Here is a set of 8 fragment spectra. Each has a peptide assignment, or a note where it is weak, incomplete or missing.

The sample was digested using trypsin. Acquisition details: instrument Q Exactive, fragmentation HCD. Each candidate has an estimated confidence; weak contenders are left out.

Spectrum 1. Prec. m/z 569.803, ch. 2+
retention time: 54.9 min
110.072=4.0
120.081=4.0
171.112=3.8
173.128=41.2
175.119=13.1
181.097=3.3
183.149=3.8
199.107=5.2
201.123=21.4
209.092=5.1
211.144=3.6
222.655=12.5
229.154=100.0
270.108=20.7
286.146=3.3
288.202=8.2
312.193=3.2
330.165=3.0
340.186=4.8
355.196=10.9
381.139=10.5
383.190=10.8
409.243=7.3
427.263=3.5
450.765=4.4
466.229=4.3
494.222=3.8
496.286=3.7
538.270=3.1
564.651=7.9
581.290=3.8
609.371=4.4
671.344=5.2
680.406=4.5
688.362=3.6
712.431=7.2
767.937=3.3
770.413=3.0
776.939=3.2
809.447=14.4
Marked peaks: 229.154 y2 | 809.447 y8 | 201.123 b2 | 330.165 b3 | 211.144 y2-H2O | 312.193 y3-H2O | 409.243 y4-H2O | 466.229 b5-H2O | 173.128 a2 | 171.112 internal PT-CO | 181.097 internal PT-H2O | 199.107 internal PT | 270.108 internal PGD | 340.186 internal IEP | 383.190 internal PGDI | 581.290 internal PGDIPT
Suggested sequence: SIEPGDIPTPL
Confidence in the match: 0.65
Alternatives: none of these, 0.35

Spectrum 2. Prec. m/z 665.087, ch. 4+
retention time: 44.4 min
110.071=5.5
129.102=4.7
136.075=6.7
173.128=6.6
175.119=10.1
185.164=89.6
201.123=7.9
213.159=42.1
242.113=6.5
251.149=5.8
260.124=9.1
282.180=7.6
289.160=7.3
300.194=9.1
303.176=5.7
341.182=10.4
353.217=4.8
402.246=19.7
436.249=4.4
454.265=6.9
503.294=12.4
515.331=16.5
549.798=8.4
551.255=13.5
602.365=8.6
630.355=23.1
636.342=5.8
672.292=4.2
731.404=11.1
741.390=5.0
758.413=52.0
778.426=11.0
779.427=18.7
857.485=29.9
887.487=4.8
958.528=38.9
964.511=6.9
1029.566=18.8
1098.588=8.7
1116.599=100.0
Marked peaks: 175.119 y1 | 303.176 y3 | 402.246 y4 | 503.294 y5 | 602.365 y6 | 731.404 y7 | 887.487 y9 | 251.149 b2 | 672.292 b12^2+ | 110.071 Imm-H | 136.075 Imm-Y
Suggested sequence: LHAAYGDKDNEELEALGVEVTVAGR selected as M+1
Confidence in the match: 0.90
Chemical formula: C114H182N32O41
Backbone bonds with an ion: 9 of 24

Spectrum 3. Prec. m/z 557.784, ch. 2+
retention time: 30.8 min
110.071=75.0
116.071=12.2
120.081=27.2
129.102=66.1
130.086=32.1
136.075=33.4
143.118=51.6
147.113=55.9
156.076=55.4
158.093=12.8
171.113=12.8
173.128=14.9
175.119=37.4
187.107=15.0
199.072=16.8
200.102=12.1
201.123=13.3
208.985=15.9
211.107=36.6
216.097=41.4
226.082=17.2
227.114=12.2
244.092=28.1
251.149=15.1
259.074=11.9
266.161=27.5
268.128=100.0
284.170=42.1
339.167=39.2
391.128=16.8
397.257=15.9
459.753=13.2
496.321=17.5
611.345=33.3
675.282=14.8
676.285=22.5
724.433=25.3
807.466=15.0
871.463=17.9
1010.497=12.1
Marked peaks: 147.113 y1 | 284.170 y2 | 397.257 y3 | 496.321 y4 | 611.345 y5 | 724.433 y6 | 871.463 y7 | 244.092 b2 | 391.128 b3 | 129.102 y1-H2O | 130.086 y1-NH3 | 266.161 y2-H2O | 807.466 y7-CH4SO | 226.082 b2-H2O | 216.097 a2 | 110.071 Imm-H
Suggested sequence: NEM[Oxidation]LDVLHK
Confidence in the match: 0.99
Chemical formula: C47H79N13O16S
Backbone bonds with an ion: 7 of 8

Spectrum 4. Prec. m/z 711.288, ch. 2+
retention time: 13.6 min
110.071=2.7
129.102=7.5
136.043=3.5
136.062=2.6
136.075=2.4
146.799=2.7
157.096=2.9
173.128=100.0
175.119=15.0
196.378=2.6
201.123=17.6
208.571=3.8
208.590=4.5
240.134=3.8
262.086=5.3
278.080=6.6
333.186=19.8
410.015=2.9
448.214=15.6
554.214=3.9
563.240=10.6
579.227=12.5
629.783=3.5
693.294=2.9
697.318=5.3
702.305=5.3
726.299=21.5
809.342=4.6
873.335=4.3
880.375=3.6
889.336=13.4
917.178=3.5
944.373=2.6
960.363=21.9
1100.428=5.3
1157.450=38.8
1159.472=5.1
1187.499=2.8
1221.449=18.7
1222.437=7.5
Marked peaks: 175.119 y1 | 333.186 y3 | 448.214 y4 | 563.240 y5 | 726.299 y6 | 889.336 y7 | 960.363 y8 | 554.214 y9^2+ | 1221.449 y11 | 201.123 b2 | 1100.428 y10-CH4SO | 1157.450 y11-CH4SO | 240.134 b3-H2O | 173.128 a2 | 129.102 internal VG-CO | 157.096 internal VG | 262.086 internal GGM[Oxidation] | 136.075 Imm-Y
Suggested sequence: TVGGM[Oxidation]AM[Dioxidation]YDDSAR
Confidence in the match: 0.90
Chemical formula: C55H88N16O24S2
Backbone bonds with an ion: 9 of 12

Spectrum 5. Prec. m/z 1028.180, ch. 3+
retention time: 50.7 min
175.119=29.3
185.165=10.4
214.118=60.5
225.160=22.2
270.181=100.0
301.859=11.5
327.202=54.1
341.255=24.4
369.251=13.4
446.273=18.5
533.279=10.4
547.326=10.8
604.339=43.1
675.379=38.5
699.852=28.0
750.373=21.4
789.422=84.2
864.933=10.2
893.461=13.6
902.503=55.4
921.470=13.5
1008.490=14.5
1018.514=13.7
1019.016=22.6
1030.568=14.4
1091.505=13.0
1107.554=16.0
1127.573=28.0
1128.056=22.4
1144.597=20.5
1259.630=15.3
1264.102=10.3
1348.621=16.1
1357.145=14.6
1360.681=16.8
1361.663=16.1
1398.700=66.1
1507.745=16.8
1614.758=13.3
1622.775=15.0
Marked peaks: 175.119 y1 | 446.273 y4 | 547.326 y5 | 604.339 y6 | 675.379 y7 | 789.422 y8 | 902.503 y9 | 1030.568 y10 | 1144.597 y11 | 1259.630 y12 | 1507.745 y14 | 1622.775 y15 | 1127.573 y21^2+ | 1264.102 y24^2+ | 1357.145 y26^2+ | 270.181 b3 | 369.251 b4 | 1360.681 b14 | 1348.621 y26-NH3^2+ | 341.255 a4 | 327.202 internal GLVG
Suggested sequence: VGLVGEDGTPHQGLVDFTDNQLNAGTGTIR selected as M+1
Confidence in the match: 0.95
Chemical formula: C131H209N39O47
Backbone bonds with an ion: 17 of 29

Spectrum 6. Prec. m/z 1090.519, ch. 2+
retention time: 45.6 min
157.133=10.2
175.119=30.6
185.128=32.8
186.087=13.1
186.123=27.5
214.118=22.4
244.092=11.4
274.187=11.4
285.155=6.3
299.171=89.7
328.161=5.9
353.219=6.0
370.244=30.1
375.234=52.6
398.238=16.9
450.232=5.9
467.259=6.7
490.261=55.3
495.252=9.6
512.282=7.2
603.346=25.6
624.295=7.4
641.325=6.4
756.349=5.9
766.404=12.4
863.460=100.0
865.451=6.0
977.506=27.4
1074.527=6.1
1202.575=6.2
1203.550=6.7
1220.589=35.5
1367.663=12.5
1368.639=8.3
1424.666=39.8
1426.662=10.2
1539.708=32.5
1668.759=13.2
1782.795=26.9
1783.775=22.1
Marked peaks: 175.119 y1 | 274.187 y2 | 375.234 y3 | 490.261 y4 | 603.346 y5 | 766.404 y6 | 863.460 y7 | 977.506 y8 | 1220.589 y10 | 1367.663 y11 | 1424.666 y12 | 1539.708 y13 | 1668.759 y14 | 1782.795 y15 | 185.128 b2 | 299.171 b3 | 398.238 b4 | 512.282 b5 | 641.325 b6 | 756.349 b7 | 1074.527 y9-NH3 | 1202.575 y10-H2O | 495.252 b5-NH3 | 624.295 b6-NH3 | 157.133 a2 | 370.244 a4 | 186.087 internal AN | 186.123 internal NV-CO | 214.118 internal NV | 244.092 internal NE | 285.155 internal ANV | 328.161 internal NVN
Suggested sequence: IANVNEDGFENNPYLDTVR
Confidence in the match: 0.99
Chemical formula: C94H142N26O34
Backbone bonds with an ion: 16 of 18

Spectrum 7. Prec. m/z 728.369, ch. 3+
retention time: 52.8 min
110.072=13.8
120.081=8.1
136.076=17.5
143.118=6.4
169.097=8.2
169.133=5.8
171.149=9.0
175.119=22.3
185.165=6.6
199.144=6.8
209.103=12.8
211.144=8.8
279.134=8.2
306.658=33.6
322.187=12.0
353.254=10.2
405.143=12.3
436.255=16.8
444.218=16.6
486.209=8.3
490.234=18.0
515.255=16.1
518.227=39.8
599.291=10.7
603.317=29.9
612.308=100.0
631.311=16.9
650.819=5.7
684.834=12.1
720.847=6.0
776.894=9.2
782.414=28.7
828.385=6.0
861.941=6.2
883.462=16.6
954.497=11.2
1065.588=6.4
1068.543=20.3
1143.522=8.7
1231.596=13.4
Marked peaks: 175.119 y1 | 444.218 y4 | 515.255 y5 | 612.308 y6 | 306.658 y6^2+ | 782.414 y8 | 883.462 y9 | 954.497 y10 | 1068.543 y11 | 1231.596 y12 | 684.834 y13^2+ | 776.894 y15^2+ | 861.941 y17^2+ | 211.144 b2 | 518.227 b5 | 631.311 b6 | 650.819 b12^2+ | 720.847 b14-H2O^2+ | 490.234 a5 | 603.317 a6 | 169.097 internal PA | 209.103 internal AH | 322.187 internal IAH | 405.143 internal PVC[Trioxidation]G | 486.209 internal AHYN | 110.072 Imm-H | 136.076 Imm-Y
Suggested sequence: IPVC[Trioxidation]GIIAHYNATGLPAGPDR
Confidence in the match: 0.85
Alternatives: none of these, 0.15
Chemical formula: C95H151N27O30S
Backbone bonds with an ion: 14 of 20

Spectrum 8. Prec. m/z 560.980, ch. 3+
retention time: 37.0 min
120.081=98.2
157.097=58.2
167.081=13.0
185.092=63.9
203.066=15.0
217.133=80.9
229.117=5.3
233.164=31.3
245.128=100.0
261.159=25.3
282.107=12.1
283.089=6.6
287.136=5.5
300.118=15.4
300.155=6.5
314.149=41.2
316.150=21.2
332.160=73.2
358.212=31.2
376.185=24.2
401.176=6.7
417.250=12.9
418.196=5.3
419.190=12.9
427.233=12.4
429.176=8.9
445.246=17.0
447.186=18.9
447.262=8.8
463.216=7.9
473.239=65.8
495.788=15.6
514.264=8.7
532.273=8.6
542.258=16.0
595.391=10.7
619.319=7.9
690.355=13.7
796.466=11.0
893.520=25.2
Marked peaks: 595.391 y5 | 796.466 y8 | 893.520 y9 | 447.262 y9^2+ | 495.788 y10^2+ | 619.319 b6 | 690.355 b7
Suggested sequence: APHAELAPPGGSPLLPR selected as M+1
Confidence in the match: 0.90
Chemical formula: C76H122N22O21
Backbone bonds with an ion: 5 of 16